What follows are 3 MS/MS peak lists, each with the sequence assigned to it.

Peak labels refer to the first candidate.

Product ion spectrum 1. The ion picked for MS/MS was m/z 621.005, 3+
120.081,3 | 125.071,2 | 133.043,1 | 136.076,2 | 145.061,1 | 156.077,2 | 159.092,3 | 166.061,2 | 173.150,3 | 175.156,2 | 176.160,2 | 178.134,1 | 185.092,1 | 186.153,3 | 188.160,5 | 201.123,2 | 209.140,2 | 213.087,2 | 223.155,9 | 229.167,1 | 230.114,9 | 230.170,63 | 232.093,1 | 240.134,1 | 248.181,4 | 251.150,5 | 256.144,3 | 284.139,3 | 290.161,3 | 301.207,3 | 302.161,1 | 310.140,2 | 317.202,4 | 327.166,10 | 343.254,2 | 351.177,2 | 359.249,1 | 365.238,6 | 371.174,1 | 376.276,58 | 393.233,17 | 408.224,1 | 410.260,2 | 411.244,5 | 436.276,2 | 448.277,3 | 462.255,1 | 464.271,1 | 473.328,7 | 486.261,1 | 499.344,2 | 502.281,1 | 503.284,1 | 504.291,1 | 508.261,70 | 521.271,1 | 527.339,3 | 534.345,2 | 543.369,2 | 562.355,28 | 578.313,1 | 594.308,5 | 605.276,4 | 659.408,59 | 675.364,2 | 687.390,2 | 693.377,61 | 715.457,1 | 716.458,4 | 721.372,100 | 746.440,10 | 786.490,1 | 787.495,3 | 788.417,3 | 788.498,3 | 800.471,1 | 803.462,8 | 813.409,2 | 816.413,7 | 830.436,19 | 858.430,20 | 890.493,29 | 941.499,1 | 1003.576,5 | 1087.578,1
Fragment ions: {"y1+": 376.276, "y2+": 562.355, "y3+": 659.408, "y4+": 746.440, "y5+": 803.462, "y6+": 890.493, "y7+": 1003.576, "b1+": 393.233, "b2+": 508.261, "b4+": 721.372, "b5+": 858.430, "b6++": 486.261, "y1-NH3+": 359.249, "b3-NH3+": 605.276, "a1+": 365.238, "a3+": 594.308, "a4+": 693.377, "a5+": 830.436, "int SG": 145.061, "int SP": 185.092, "int IS": 201.123, "int HI-CO": 223.155, "int SGS": 232.093, "int HI": 251.150, "int PW-CO": 256.144, "int PW": 284.139, "int NVH": 351.177, "int SPW": 371.174, "immonium Y": 136.076, "immonium W": 159.092, "tag ion": 230.170}
Candidates:
  [TMT6plex]-YN[Deamidated]NVHISGSPWK[TMT6plex]: 0.98
Elemental formula: C80[13C]8H131N19[15N]2O23 | Explained intensity: 81% | Neutral mass: 1859.993 Da | Residues whose order the peaks leave open: N3-V4

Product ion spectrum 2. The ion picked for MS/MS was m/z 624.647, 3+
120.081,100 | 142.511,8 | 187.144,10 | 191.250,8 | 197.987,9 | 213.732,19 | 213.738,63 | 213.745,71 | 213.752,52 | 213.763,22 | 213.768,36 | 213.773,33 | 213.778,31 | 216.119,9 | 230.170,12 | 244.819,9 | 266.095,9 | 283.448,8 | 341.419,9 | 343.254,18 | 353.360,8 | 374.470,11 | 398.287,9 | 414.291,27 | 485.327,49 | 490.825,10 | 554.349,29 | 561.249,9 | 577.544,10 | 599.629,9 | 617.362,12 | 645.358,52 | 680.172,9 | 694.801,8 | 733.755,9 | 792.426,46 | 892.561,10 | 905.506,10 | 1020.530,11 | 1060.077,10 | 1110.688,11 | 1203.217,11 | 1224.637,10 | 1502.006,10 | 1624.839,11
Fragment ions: {"b1+": 343.254, "b2+": 414.291, "b3+": 485.327, "b4+": 645.358, "b5+": 792.426, "b6+": 905.506, "b7+": 1020.530, "a4+": 617.362, "immonium F": 120.081, "tag ion": 230.170}
Candidates:
  [TMT6plex]-LAAC[Carbamidomethyl]FLDSMATLGMAA: 0.90
Elemental formula: C78[13C]4H135N18[15N]O24S3 | Explained intensity: 36% | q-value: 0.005 | Neutral mass: 1870.919 Da | Termini: one end was not made by the enzyme | Residues whose order the peaks leave open: S8-A16

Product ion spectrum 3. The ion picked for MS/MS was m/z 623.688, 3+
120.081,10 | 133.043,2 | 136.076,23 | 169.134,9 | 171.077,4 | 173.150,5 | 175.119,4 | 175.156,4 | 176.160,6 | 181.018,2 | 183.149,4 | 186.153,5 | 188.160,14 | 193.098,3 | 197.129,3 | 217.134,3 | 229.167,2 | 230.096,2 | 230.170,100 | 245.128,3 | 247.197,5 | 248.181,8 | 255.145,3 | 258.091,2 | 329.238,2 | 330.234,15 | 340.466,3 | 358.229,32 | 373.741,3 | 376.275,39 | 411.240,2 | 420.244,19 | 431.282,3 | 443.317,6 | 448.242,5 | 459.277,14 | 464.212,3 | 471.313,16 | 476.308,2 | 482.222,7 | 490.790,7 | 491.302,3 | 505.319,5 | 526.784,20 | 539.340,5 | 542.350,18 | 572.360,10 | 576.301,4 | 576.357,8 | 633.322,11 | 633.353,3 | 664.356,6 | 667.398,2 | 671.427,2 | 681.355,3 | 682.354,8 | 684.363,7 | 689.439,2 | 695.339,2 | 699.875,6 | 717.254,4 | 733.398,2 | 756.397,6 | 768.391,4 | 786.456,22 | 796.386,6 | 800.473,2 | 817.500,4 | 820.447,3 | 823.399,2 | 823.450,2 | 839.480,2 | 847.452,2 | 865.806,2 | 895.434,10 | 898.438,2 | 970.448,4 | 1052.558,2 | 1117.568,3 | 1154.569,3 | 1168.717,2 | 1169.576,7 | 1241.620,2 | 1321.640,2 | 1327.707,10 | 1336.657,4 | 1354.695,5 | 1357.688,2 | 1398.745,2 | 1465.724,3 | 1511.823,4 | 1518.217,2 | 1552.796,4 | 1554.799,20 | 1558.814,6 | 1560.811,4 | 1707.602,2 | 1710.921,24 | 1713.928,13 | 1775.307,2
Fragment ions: {"y1+": 376.275, "y2+": 505.319, "y3+": 576.357, "y4+": 689.439, "y5+": 817.500, "y7+": 1117.568, "y9+": 1327.707, "y9++": 664.356, "y10+": 1398.745, "y10++": 699.875, "y11+": 1511.823, "b1+": 358.229, "b2+": 471.313, "b3+": 542.350, "b7+": 1052.558, "y4-H2O+": 671.427, "y5-NH3+": 800.473, "a1+": 330.234, "a2+": 443.317, "immonium Y": 136.076, "tag ion": 230.170}
Candidates:
  [TMT6plex]-QLAPIYDQLAEK[TMT6plex] + a sodium ion in place of a proton (+21.982 Da) (site open): 0.90
Neutral mass: 1868.042 Da

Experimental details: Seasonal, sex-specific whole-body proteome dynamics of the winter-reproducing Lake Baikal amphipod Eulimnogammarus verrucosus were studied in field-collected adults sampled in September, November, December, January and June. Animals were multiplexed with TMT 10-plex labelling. Digestion: trypsin. MS/MS acquired on Q Exactive HF. Note that fragments of known charge are reported as if singly charged.